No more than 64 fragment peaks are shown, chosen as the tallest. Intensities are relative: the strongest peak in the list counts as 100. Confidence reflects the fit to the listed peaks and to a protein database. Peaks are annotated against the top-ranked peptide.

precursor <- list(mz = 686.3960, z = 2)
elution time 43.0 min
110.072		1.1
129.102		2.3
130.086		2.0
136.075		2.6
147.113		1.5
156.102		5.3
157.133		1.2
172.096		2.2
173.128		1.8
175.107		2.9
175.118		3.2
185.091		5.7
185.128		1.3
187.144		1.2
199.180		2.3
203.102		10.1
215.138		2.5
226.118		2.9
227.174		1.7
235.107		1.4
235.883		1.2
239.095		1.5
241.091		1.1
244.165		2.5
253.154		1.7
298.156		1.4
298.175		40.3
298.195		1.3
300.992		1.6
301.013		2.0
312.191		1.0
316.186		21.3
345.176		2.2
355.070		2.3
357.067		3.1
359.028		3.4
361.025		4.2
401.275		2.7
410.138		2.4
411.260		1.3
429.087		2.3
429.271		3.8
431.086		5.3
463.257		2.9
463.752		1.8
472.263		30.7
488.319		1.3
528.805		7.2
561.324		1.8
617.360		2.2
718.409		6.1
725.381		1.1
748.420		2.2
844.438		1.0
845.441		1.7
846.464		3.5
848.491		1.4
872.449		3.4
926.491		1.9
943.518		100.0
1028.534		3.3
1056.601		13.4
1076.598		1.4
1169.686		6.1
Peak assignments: 175.118 [y1]; 488.319 [y3]; 617.360 [y4]; 718.409 [y5]; 846.464 [y6]; 943.518 [y7]; 472.263 [y7^2]; 1056.601 [y8]; 528.805 [y8^2]; 1169.686 [y9]; 203.102 [b2]; 316.186 [b3]; 429.271 [b4]; 926.491 [y7-NH3]; 463.257 [y7-H2O^2]; 463.752 [y7-NH3^2]; 185.091 [b2-H2O]; 298.175 [b3-H2O]; 411.260 [b4-H2O]; 175.107 [a2]; 401.275 [a4]; 187.144 [internal-TI-CO]; 199.180 [internal-IL-CO]; 215.138 [internal-TI]; 226.118 [internal-PQ]; 227.174 [internal-IL]
Best match: TTILPQTEK[Lactyl]LR
Confidence: very likely, 90%
Modified residues: lactylation on K9; Molecular formula: C60H106N16O20; Error: +0.4 ppm; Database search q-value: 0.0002; Measured neutral mass: 1370.777 Da; Residues whose order the peaks leave open: K9-L10

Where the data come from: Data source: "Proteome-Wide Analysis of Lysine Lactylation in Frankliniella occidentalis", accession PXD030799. Taxonomy: Frankliniella sp. BIOUG14947-G11. Survey of lysine lactylation across the proteome of the western flower thrips, a vector of plant viruses. Whole thrips proteins were digested and lactylated peptides were enriched with an anti-lactyllysine antibody; there are no experimental groups. Sample conditions: material: whole insect; extract: anti-lactyllysine immunoaffinity enrichment. Enzyme: trypsin. These are HCD spectra acquired on Q Exactive HF.